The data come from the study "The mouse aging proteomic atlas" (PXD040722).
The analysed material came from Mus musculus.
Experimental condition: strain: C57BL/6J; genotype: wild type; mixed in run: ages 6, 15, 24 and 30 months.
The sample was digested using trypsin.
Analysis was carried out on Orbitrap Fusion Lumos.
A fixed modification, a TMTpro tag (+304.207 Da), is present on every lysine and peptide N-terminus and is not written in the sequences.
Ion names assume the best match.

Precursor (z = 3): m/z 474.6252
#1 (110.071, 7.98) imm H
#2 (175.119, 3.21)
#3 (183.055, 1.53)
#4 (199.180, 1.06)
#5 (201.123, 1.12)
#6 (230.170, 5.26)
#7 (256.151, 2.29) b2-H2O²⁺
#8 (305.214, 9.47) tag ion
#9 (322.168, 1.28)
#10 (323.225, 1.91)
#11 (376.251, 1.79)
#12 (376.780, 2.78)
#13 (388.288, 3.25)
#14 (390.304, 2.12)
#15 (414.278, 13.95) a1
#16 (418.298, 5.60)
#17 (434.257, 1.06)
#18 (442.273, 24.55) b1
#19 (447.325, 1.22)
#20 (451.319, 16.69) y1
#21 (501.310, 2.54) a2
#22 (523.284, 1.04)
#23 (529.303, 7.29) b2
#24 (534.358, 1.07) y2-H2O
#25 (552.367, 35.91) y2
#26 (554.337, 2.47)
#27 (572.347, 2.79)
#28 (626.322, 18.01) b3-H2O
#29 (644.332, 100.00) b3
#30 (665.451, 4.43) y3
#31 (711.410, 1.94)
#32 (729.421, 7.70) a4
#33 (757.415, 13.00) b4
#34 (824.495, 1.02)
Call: HSDLITK
Confidence in the match: 0.99
Modifications: only the fixed ones | Molecular formula: C51[13C]14H110N12[15N]4O18 | Theoretical neutral mass: 1420.8535 Da | Share of listed intensity explained: 86% | Cleavages seen: 6 of 6 | Taxon: Mus musculus | Observed mass: 1420.854 Da | Order taken from the database: none